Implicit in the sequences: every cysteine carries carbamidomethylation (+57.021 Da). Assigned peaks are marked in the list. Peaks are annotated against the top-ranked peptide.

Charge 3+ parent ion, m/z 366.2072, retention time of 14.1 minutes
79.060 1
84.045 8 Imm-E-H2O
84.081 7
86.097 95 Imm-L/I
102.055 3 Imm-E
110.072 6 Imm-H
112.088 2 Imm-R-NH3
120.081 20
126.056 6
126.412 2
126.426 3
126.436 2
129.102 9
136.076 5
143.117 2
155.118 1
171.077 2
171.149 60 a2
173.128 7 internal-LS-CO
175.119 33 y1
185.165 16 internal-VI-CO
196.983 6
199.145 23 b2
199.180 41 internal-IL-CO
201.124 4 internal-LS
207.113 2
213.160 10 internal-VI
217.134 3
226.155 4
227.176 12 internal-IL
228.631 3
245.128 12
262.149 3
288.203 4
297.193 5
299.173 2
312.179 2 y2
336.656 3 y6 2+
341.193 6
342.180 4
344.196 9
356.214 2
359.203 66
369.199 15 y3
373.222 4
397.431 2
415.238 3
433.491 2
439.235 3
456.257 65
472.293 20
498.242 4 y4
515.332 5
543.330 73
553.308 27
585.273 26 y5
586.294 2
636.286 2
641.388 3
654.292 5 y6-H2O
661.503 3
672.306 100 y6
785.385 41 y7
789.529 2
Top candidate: VVILSSEGHR (firm, 99%)
Calculated monoisotopic mass: 1095.6037 Da | Matched intensity: 56% | Backbone bonds with an ion: 8 of 9 | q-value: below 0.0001 | From protein: Uncharacterized protein (SMACR_07498, A0A8S8ZW88) | Residues: 192-201 | Neutral mass: 1095.600 Da | Residues whose order the peaks leave open: none
Probable second peptide in the scan: KPFVAPPPSR [z=3] - b2 226.155, y2 262.149, y3 359.203, b3 373.222, y4 456.257, b4 472.293, b5 543.330, y5 553.308

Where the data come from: The sample under study is from Sordaria macrospora. Sample details: strain: R19027 (wild type); genotype: wild type; genome: PRJNA391581; material: mycelium; time: 7 days; medium: BMM liquid medium; method: trypsin digestion, pH 8. The peptides come from proteins digested with trypsin.